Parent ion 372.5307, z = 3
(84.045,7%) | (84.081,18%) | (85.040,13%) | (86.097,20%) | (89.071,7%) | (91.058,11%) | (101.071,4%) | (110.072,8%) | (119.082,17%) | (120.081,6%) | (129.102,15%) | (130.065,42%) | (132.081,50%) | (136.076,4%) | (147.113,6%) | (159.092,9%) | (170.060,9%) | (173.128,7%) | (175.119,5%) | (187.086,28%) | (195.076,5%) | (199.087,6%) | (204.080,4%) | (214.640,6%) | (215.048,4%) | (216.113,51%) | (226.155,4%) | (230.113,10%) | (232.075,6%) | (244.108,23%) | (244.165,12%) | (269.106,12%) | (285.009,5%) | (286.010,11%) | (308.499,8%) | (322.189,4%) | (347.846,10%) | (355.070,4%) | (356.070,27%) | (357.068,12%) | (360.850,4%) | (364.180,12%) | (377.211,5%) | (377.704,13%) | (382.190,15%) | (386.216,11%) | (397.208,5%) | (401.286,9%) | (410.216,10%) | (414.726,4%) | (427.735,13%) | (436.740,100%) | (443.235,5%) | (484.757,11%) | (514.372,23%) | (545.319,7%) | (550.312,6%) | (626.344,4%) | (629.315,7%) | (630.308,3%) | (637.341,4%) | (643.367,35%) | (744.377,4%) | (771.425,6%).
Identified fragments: 436.740: y7++, 216.113: a2, 643.367: y5, 244.108: b2, 84.081: imm. K-NH3, 129.102: y1-H2O, 377.704: y6-NH3++, 427.735: y7-H2O++, 244.165: y2, 386.216: y6++, 159.092: imm. W, 84.045: imm. Q-NH3, 147.113: y1, 771.425: y6, 443.235: int TQGR, 226.155: y2-H2O, 626.344: y5-NH3, 101.071: imm. Q, 322.189: y5++
Interpretation: GWTQGRWPK, 99%
Molecular formula: C52H74N16O12
Precursor error: +2.7 ppm
Matched intensity: 41%
Protein: Large ribosomal subunit protein uL22 (RPL17, P18621)
Location: 77-85
Species: Homo sapiens
Neutral mass: 1114.570 Da
Peptide ends: one end was not made by the enzyme
Residues whose order the peaks leave open: G1-W2, G5-W7

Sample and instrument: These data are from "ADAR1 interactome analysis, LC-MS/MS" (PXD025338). Sample from Homo sapiens. Experimental condition: strain: HEK-293T; material: cells. Digestion: trypsin. The fragmentation method was HCD, and the measurements were made on Q Exactive.